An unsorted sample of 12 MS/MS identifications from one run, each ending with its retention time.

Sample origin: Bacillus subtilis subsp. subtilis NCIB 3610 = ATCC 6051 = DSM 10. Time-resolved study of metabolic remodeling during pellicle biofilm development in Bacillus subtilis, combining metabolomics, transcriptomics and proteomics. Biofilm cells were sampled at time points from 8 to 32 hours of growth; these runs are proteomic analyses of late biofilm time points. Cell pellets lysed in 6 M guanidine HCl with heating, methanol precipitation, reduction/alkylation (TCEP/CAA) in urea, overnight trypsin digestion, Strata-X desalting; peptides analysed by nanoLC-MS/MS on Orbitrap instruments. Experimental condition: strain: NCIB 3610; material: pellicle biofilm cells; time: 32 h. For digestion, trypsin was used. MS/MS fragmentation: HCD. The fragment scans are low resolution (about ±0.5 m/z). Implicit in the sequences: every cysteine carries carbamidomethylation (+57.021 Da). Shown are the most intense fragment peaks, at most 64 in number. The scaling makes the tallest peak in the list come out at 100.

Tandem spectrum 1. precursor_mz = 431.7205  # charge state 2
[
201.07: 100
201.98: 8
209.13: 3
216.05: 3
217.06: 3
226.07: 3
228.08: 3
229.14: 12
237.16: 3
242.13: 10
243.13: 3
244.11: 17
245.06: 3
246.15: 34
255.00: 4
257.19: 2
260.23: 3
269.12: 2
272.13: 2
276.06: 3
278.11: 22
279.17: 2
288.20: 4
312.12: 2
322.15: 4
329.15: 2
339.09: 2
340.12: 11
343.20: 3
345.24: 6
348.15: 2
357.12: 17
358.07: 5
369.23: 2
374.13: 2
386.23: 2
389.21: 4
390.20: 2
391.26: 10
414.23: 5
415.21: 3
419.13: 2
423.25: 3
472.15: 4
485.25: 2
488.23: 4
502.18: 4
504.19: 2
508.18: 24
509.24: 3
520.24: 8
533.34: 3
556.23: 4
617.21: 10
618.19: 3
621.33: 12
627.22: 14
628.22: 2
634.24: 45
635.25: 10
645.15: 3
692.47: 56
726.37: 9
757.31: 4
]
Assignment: DLNEIMK
Confidence in the match: 90%
Next best: VENMEIK, probability 10%
Identified fragments, assuming the first:
  201.07 a2
  229.14 b2
  278.11 y2
  343.20 b3
  391.26 y3
  472.15 b4
  520.24 y4
  617.21 y5-NH3
  618.19 y5-NH3 13C
  634.24 y5
  635.25 y5 13C
Retention time: 32.2 min

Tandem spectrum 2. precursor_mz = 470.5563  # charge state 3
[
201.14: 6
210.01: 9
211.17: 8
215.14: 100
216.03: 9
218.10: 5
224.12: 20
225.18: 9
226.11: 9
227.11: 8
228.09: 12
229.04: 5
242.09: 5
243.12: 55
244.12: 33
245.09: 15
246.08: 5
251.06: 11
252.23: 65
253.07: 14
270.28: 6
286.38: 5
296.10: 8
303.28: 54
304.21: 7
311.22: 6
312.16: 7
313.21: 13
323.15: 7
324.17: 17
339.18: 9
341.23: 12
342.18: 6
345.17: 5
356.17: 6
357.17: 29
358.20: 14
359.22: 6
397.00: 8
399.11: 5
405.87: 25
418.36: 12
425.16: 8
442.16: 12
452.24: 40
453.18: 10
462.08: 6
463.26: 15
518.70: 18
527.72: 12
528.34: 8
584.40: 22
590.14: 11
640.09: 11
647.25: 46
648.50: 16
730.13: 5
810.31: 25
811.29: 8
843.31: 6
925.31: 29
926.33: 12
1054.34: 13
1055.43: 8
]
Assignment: LEIEDYGGDDKR
Confidence in the match: 99%
Identified fragments:
  215.14 a2
  243.12 b2
  303.28 y2
  324.17 y6^2
  356.17 b3
  405.87 y7^2
  463.26 y8^2
  518.70 y9-H2O^2
  527.72 y9^2
  584.40 y10^2
  590.14 y5
  647.25 y6
  810.31 y7
  811.29 y7 13C
  925.31 y8
  926.33 y8 13C
  1054.34 y9
  1055.43 y9 13C
Retention time: 25.7 min

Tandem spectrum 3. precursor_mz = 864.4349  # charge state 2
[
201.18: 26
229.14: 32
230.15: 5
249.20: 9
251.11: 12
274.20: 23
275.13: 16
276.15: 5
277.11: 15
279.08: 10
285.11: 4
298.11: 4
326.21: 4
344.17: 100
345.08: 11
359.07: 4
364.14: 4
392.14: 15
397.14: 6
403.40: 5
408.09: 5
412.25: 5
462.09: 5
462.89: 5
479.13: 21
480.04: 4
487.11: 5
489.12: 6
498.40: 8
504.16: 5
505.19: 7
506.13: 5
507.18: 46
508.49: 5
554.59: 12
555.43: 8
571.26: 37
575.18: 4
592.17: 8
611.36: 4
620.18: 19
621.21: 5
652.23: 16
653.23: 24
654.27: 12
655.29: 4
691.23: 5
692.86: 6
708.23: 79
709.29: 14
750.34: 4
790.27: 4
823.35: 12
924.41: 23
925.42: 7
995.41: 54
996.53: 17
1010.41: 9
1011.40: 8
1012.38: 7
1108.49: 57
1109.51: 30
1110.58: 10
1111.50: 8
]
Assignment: DLDYIIATDHPAEVR
Confidence in the match: 99%
Identified fragments:
  201.18 a2
  229.14 b2
  274.20 y2
  326.21 b3-H2O
  344.17 b3
  412.25 y7^2
  479.13 a4
  489.12 b4-H2O
  498.40 y9^2
  507.18 b4
  571.26 y5
  592.17 a5
  611.36 y11^2
  620.18 b5
  621.21 b5 13C
  691.23 y6-NH3
  692.86 y12^2
  708.23 y6
  709.29 y6 13C
  750.34 y13^2
  823.35 y7
  924.41 y8
  925.42 y8 13C
  995.41 y9
  996.53 y9 13C
  1108.49 y10
  1109.51 y10 13C
Retention time: 40.3 min

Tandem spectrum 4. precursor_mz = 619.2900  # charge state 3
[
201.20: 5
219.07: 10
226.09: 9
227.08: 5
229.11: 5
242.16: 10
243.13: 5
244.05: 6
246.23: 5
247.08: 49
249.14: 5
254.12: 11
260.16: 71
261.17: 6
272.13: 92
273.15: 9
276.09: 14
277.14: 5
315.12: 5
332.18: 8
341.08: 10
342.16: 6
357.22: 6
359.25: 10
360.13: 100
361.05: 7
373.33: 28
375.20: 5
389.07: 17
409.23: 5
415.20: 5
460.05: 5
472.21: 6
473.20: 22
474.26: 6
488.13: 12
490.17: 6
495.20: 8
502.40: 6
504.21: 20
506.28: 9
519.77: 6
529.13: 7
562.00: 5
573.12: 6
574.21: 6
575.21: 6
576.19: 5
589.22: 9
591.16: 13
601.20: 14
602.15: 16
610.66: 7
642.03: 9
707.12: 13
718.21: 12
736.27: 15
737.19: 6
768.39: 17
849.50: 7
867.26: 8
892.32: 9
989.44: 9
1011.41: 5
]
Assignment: CDIYTDVPGVFTTDPR
Confidence in the match: 98%
Identified fragments:
  254.12 y2-H2O
  272.13 y2
  276.09 b2
  389.07 b3
  488.13 y4
  495.20 y9^2
  589.22 y5
  602.15 y11^2
  718.21 y6-H2O
  736.27 y6
  737.19 y6 13C
  867.26 b7
  892.32 y8
  989.44 y9
Retention time: 47.4 min

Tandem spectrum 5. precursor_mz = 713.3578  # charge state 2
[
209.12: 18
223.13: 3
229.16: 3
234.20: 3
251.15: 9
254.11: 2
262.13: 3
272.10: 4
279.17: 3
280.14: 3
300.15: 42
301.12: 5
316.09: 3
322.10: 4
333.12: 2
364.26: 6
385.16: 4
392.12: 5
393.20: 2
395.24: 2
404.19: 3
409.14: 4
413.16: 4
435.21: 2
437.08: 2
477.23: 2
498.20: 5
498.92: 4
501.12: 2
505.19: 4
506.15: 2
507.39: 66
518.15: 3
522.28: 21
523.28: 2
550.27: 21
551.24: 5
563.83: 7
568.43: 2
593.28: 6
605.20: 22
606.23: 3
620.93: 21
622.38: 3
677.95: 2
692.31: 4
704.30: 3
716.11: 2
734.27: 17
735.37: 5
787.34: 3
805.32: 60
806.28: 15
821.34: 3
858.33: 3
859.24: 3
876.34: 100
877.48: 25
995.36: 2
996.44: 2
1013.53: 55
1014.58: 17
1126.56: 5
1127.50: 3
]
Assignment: ADLLHAAESNASAR
Confidence in the match: 99%
Identified fragments:
  229.16 y2-NH3
  272.10 a3
  300.15 b3
  316.09 y3-NH3
  333.12 y3
  385.16 a4
  395.24 b4-H2O
  404.19 y4
  413.16 b4
  501.12 y5-NH3
  507.39 y10^2
  518.15 y5
  522.28 a5
  550.27 b5
  551.24 b5 13C
  563.83 y11^2
  593.28 a6
  605.20 y6
  606.23 y6 13C
  692.31 b7
  704.30 p-H2O^2
  734.27 y7
  735.37 y7 13C
  787.34 y8-H2O
  805.32 y8
  806.28 y8 13C
  821.34 b8
  858.33 y9-H2O
  859.24 y9-NH3
  876.34 y9
  877.48 y9 13C
  995.36 y10-H2O
  996.44 y10-NH3
  1013.53 y10
  1014.58 y10 13C
  1126.56 y11
  1127.50 y11 13C
Retention time: 28.9 min

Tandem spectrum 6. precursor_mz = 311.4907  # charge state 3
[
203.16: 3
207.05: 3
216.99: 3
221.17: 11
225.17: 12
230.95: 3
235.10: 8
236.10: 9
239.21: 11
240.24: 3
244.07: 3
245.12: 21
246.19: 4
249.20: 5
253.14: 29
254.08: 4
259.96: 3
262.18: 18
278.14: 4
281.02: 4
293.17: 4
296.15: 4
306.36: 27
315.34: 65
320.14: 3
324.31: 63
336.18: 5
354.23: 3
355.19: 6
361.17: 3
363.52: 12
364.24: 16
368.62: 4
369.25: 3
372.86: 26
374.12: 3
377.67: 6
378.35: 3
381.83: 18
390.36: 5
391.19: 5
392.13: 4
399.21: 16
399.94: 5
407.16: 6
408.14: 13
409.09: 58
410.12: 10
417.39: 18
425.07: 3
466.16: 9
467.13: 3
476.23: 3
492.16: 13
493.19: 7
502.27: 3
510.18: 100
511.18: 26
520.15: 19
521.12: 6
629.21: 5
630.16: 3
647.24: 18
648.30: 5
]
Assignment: VADHTFSR
Confidence in the match: 99%
Identified fragments:
  245.12 y2-NH3
  262.18 y2
  324.31 y5^2
  381.83 y6^2
  409.09 y3
  410.12 y3 13C
  417.39 y7^2
  510.18 y4
  511.18 y4 13C
  647.24 y5
  648.30 y5 13C
Retention time: 16.9 min

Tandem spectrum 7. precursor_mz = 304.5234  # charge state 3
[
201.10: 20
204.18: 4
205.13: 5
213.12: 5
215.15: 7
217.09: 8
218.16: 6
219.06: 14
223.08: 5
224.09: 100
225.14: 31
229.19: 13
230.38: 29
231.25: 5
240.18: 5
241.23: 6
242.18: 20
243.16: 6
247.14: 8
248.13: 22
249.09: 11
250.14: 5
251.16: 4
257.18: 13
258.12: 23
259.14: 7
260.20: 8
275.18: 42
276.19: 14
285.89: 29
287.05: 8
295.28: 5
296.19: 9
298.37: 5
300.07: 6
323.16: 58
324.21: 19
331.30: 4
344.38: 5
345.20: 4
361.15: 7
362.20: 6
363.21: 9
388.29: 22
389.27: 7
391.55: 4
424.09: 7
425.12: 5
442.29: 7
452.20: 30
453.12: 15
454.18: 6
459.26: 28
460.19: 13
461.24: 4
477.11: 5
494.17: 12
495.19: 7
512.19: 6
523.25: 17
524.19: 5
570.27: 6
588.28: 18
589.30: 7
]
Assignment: (pyro)-QLVEALKK
Confidence in the match: 99%
Identified fragments:
  230.38 y4^2
  257.18 y2-H2O
  258.12 y2-NH3
  275.18 y2
  296.19 a3
  388.29 y3
  389.27 y3 13C
  459.26 y4
  588.28 y5
  589.30 y5 13C
Retention time: 22.9 min

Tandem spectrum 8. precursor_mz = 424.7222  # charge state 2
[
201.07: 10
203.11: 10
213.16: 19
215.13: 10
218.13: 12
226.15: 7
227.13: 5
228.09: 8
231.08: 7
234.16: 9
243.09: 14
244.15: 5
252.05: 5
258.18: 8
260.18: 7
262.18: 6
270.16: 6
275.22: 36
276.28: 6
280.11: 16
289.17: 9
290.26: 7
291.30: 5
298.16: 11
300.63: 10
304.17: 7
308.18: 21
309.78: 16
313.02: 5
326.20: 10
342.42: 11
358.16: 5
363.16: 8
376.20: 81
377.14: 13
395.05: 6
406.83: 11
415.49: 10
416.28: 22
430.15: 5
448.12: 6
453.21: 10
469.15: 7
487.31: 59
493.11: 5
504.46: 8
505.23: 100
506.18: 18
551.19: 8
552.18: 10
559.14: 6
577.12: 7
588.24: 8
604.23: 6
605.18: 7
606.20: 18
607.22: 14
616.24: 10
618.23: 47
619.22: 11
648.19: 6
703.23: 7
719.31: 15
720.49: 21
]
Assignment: ETIETGAK
Confidence in the match: 99%
Identified fragments:
  201.07 y2-NH3
  203.11 a2
  213.16 b2-H2O
  218.13 y2
  231.08 b2
  258.18 y3-NH3
  275.22 y3
  309.78 y6^2
  326.20 b3-H2O
  358.16 y4-H2O
  376.20 y4
  377.14 y4 13C
  505.23 y5
  506.18 y5 13C
  618.23 y6
  619.22 y6 13C
  719.31 y7
Retention time: 16.7 min

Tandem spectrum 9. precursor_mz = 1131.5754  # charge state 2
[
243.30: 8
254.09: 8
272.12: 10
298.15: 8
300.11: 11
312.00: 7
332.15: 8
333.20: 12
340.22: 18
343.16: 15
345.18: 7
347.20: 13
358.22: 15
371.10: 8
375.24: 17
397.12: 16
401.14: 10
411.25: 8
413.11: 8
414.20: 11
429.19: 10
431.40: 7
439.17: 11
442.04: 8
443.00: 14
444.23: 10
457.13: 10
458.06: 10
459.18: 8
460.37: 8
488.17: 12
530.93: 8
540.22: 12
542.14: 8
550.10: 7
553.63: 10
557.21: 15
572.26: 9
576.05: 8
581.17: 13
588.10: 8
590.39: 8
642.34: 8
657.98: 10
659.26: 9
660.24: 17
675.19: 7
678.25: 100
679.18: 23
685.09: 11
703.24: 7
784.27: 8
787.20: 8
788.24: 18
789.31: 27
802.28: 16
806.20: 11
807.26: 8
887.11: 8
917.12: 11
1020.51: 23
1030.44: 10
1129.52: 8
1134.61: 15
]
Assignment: EIDVTDDEVIITIQPPSSYK
Confidence in the match: 99%
Identified fragments:
  358.22 b3
  397.12 y3
  429.19 a4
  439.17 b4-H2O
  457.13 b4
  540.22 b5-H2O
  581.17 y5
  660.24 y6-H2O
  678.25 y6
  679.18 y6 13C
  788.24 b7
  789.31 y7-NH3
  806.20 y7
  1020.51 y9
  1129.52 b10
Retention time: 52.5 min

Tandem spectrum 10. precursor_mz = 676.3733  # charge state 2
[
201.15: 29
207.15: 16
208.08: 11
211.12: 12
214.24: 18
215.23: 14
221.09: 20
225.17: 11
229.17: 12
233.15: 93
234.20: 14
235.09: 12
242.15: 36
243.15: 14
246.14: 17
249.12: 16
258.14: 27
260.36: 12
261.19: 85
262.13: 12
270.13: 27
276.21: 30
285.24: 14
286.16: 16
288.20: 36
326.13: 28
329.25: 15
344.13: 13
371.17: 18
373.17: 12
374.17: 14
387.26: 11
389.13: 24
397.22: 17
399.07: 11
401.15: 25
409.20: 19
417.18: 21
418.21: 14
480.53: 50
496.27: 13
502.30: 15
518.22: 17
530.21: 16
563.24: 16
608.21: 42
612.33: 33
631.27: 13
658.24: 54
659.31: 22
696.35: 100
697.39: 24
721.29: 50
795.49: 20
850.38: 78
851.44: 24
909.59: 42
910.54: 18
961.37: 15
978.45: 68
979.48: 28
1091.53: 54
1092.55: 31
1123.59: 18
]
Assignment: LFLQEIQAYAR
Confidence in the match: 99%
Identified fragments:
  229.17 y2-NH3
  233.15 a2
  246.14 y2
  261.19 b2
  374.17 b3
  409.20 y3
  502.30 b4
  608.21 y5
  631.27 b5
  721.29 y6
  850.38 y7
  851.44 y7 13C
  978.45 y8
  979.48 y8 13C
  1091.53 y9
  1092.55 y9 13C
Retention time: 50.0 min

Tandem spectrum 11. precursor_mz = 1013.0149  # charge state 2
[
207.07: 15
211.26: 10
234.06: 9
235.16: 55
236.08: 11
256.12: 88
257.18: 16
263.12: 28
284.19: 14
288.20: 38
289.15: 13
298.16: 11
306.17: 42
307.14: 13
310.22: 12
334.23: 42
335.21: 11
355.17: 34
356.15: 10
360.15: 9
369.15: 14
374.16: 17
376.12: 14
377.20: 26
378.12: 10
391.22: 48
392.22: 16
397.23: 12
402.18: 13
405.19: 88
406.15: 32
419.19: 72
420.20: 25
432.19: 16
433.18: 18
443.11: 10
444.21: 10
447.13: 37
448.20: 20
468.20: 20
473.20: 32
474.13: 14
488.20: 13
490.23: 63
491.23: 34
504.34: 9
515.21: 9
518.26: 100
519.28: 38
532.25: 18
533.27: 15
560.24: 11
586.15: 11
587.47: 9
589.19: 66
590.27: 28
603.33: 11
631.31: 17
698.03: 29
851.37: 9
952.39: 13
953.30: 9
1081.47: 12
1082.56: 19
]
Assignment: LAAYVIPSEETFDTAELR
Confidence in the match: 99%
Identified fragments:
  256.12 b3
  288.20 y2
  391.22 a4
  419.19 b4
  420.20 b4 13C
  488.20 y4
  490.23 a5
  518.26 b5
  519.28 b5 13C
  589.19 y5
  590.27 y5 13C
  603.33 a6
  631.31 b6
  698.03 y12^2
  851.37 y7
  952.39 y8
  953.30 y8 13C
  1081.47 y9
Retention time: 49.9 min

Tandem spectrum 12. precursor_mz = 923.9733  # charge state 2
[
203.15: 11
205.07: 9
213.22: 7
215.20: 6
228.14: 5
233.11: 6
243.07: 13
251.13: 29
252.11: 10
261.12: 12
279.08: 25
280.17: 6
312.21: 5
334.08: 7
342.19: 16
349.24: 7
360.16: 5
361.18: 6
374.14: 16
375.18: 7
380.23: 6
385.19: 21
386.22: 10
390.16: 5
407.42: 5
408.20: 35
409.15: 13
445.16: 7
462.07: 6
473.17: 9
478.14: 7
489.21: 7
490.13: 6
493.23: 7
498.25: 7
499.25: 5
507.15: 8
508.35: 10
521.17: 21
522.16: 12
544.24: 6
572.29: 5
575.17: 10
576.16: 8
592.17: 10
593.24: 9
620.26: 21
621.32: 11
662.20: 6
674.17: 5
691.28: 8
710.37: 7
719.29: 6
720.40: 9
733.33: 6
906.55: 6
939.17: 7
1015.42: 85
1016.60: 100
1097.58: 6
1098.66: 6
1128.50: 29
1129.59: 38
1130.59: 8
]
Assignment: FMELVVLPNISNEADR
Confidence in the match: 99%
Identified fragments:
  251.13 a2
  261.12 b2-H2O
  279.08 b2
  361.18 y3
  380.23 a3
  390.16 b3-H2O
  408.20 b3
  409.15 b3 13C
  473.17 y4-NH3
  490.13 y4
  493.23 a4
  508.35 y9^2
  521.17 b4
  592.17 a5
  620.26 b5
  621.32 b5 13C
  674.17 y6-NH3
  691.28 y6
  719.29 b6
  720.40 y13^2
  1015.42 y9
  1128.50 y10
Retention time: 56.8 min